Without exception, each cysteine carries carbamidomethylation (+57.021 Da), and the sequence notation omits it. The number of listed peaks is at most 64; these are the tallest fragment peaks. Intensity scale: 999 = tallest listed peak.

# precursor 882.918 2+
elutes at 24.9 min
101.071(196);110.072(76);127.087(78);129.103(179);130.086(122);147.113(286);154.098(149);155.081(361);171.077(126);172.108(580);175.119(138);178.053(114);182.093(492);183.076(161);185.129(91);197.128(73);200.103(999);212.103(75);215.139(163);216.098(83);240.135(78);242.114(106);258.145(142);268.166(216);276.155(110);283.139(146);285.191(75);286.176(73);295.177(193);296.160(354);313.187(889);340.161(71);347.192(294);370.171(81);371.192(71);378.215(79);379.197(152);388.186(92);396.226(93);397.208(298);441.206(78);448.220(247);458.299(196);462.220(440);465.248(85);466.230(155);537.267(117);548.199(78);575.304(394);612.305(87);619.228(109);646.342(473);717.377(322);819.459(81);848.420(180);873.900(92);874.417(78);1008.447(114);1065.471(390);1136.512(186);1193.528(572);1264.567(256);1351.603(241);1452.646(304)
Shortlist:
  QAITSAGAGCMAALDAEK | 99%
Modifications: only the fixed ones
Calculated monoisotopic mass: 1763.8182 Da
Neutral mass: 1763.821 Da
Order not fixed by the main ion series: Q1-A2
Labelled peaks:
a1 101.071
y1-18 129.103
y1-17 130.086
y1 147.113
a2 172.108
b2-18 182.093
b2-17 183.076
AI internal 185.129
IT-18 internal 197.128
b2 200.103
IT internal 215.139
SAG internal 216.098
y2-18 258.145
AIT-18 internal 268.166
y2 276.155
a3 285.191
AIT internal 286.176
b3-18 295.177
b3-17 296.160
b3 313.187
y3 347.192
AALD internal 371.192
b4-18 396.226
b4-17 397.208
y4 462.220
y5 575.304
b7-17 612.305
y6 646.342
y7 717.377
y8 848.420
y9 1008.447
y10 1065.471
y11 1136.512
y12 1193.528
y13 1264.567
y14 1351.603
y15 1452.646

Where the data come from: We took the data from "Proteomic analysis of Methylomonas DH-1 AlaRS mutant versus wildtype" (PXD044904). The sample is from Methylomonas sp. Sample details: strain: DH-1; material: cells; medium: nitrate mineral salts medium with 20% methane. Digestion was done with trypsin. Instrument = Q Exactive Plus; fragmentation = HCD.